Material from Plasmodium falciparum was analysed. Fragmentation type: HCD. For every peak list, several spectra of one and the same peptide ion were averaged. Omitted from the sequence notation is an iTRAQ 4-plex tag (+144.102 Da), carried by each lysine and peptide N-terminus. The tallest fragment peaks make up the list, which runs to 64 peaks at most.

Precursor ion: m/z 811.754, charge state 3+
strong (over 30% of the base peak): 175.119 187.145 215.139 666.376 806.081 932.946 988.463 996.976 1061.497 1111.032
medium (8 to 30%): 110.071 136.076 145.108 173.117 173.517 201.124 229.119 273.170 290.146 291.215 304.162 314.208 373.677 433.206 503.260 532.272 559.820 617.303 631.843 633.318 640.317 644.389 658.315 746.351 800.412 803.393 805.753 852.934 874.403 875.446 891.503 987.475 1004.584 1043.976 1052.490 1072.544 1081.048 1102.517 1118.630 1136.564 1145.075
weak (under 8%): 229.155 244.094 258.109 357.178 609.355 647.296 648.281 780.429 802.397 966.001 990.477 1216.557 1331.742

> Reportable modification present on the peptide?
Modifications to report: none.

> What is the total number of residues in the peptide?
Peptide length = 18 residues.

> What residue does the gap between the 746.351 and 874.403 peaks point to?
Taking the difference yields 128.052, in agreement with glutamine (Q), residue mass 128.059.

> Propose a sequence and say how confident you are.
QTENEQLDNVNISKIEDR
Match confidence: secure, 99%

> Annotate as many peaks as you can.
precursor-NH3³⁺ 806.081, y1 175.119, y10²⁺ 666.376, b5 746.351, b6 874.403, y8 1118.630, y6 891.503, b8 1102.517, precursor-H2O³⁺ 805.753, y2 290.146, y17²⁺ 1081.048, whole tag 145.108, b4 617.303, b1 273.170, y4 532.272, b3 503.260, y7 1004.584, y8²⁺ 559.820, y9²⁺ 609.355, y12²⁺ 780.429, y10 1331.742, b9 1216.557, y15²⁺ 966.001, QLD internal 357.178